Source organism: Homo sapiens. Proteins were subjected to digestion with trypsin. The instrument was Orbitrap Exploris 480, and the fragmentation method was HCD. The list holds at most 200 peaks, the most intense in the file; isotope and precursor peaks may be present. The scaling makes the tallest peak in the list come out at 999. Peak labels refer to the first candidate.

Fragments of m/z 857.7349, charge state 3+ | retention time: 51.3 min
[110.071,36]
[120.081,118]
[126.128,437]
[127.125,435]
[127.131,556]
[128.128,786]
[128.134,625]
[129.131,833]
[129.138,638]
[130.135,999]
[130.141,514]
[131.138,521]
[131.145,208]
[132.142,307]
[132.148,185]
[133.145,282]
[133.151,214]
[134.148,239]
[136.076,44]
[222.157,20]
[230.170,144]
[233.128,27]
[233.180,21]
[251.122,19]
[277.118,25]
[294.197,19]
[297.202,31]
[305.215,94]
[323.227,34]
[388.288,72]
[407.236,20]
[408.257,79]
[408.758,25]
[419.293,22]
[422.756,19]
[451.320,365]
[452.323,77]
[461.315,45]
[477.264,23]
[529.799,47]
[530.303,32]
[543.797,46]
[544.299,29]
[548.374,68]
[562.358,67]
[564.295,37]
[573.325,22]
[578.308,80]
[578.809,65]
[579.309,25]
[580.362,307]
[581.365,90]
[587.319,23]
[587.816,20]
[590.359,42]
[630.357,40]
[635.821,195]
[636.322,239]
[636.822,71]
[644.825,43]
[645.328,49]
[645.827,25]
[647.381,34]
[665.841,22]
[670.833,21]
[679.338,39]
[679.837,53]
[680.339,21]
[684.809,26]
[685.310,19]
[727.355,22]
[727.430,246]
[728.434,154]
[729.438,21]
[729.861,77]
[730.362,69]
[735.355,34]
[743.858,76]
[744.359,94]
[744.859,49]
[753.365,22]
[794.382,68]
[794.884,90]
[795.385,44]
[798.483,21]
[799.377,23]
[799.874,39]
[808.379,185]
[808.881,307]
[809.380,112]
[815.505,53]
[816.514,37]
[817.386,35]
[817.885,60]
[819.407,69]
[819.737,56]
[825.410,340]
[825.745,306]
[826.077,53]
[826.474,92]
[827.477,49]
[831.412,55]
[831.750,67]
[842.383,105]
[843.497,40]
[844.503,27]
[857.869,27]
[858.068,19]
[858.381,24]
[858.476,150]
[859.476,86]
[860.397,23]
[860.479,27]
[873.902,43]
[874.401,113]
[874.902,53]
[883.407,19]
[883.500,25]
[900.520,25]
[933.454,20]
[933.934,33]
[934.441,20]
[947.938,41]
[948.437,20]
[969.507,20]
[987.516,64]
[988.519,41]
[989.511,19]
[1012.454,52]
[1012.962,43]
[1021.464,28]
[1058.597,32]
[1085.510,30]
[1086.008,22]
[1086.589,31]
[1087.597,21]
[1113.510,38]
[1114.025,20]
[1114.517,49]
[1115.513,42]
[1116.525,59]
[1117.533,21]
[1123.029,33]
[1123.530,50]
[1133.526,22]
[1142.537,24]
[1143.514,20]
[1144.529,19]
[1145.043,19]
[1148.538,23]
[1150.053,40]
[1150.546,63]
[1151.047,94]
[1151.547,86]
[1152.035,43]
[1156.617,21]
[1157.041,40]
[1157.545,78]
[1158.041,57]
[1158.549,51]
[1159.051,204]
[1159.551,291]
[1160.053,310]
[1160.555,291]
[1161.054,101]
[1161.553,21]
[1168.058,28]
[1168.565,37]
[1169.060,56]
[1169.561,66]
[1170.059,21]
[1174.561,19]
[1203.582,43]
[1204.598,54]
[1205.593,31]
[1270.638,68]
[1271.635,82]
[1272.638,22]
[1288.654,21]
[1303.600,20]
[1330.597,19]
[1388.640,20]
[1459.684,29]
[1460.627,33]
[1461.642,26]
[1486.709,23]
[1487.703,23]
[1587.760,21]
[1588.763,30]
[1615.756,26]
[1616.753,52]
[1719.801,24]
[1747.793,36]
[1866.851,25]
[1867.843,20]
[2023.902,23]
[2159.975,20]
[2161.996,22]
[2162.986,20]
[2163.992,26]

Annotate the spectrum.
y(1) at 451.320; y(2) at 580.362; y(3) at 727.430; y(5) at 987.516; y(7) at 1203.582; b(1) at 461.315; b(2) at 590.359; b(3) at 647.381; b(5) at 843.497; b(6) at 900.520; b(8) at 1086.589; b(8)++ at 543.797; b(10)++ at 684.809; y(5)-H2O at 969.507; b(3)-NH3 at 630.357; b(5)-NH3 at 826.474; b(6)-NH3 at 883.500; b(9)-H3PO4++ at 578.308; b(10)-H3PO4 at 1270.638; b(10)-H3PO4++ at 635.821; b(11)-H3PO4++ at 679.338; b(12)-H3PO4 at 1486.709; b(12)-H3PO4++ at 743.858; b(13)-H3PO4 at 1615.756; b(13)-H3PO4++ at 808.379; b(14)-H3PO4++ at 873.902; a(2) at 562.358; a(5) at 815.505; a(8) at 1058.597; imm(F) at 120.081; tag ion at 305.215; tag reporter at 126.128; tag reporter at 127.125; tag reporter at 127.131; tag reporter at 128.128; tag reporter at 128.134; tag reporter at 129.131; tag reporter at 129.138; tag reporter at 130.135; tag reporter at 130.141; tag reporter at 131.138; tag reporter at 131.145; tag reporter at 132.142; tag reporter at 132.148; tag reporter at 133.145; tag reporter at 133.151; tag reporter at 134.148; y(1) 13C at 452.323; b(8)++ 13C at 544.299; b(9)-H3PO4++ 13C at 578.809; b(9)-H3PO4++ 13C2 at 579.309; y(2) 13C at 581.365; b(10)-H3PO4++ 13C at 636.322; b(10)-H3PO4++ 13C2 at 636.822; b(11)-H3PO4++ 13C at 679.837; b(11)-H3PO4++ 13C2 at 680.339; b(10)++ 13C at 685.310; y(3) 13C at 728.434; y(3) 13C2 at 729.438; b(12)-H3PO4++ 13C at 744.359; b(12)-H3PO4++ 13C2 at 744.859; b(13)-H3PO4++ 13C at 808.881; b(13)-H3PO4++ 13C2 at 809.380; a(5) 13C at 816.514; b(5)-NH3 13C at 827.477; b(5) 13C at 844.503; y(5) 13C at 988.519; b(8) 13C at 1087.597; b(10)-H3PO4 13C at 1271.635; b(10)-H3PO4 13C2 at 1272.638; b(12)-H3PO4 13C at 1487.703

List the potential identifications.
1. [+304.2071]-REGPVGGES[+79.9663]DSEEMFEK[+304.2071], probability 0.98

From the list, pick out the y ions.
y1, y2, y3, y5 and y7.

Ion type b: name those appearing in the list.
b1, b2, b3, b5, b6, b8 and b10.

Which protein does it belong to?
Microtubule cross-linking factor 1 (MTCL1, Q9Y4B5), residues 768 to 784.

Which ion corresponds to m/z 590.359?
Ion: b(2). m/z: 590.359. Corresponds to the first 2 residues (RE), charge 1+.